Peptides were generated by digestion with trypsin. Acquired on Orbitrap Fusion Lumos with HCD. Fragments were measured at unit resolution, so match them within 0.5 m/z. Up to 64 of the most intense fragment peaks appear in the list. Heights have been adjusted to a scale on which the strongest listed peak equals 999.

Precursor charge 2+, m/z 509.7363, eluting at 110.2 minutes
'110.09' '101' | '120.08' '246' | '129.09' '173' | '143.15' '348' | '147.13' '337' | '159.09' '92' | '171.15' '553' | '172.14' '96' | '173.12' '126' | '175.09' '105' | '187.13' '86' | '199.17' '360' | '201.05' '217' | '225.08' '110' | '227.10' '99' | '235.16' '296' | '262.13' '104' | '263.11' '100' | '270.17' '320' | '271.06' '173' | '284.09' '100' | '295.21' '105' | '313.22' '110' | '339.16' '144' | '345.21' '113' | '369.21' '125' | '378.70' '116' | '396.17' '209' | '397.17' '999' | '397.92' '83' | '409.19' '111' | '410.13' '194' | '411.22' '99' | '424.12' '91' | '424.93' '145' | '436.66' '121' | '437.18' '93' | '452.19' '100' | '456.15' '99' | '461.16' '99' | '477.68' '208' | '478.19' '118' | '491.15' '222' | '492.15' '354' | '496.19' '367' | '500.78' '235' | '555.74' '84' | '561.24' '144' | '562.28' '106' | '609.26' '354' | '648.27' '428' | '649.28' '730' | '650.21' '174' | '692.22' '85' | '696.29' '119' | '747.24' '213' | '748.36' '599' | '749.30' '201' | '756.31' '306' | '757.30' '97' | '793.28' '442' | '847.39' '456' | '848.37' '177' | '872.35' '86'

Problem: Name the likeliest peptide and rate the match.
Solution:
#1 DFM(+15.99)LSFSR	0.99

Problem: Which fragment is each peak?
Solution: 120.08 = imm F, 175.09 = y1, 235.16 = a2, 262.13 = y2, 378.70 = y6++, 409.19 = y3, 410.13 = b3, 452.19 = y7++, 478.19 = y4-H2O, 496.19 = y4, 500.78 = parent-H2O++, 609.26 = y5, 756.31 = y6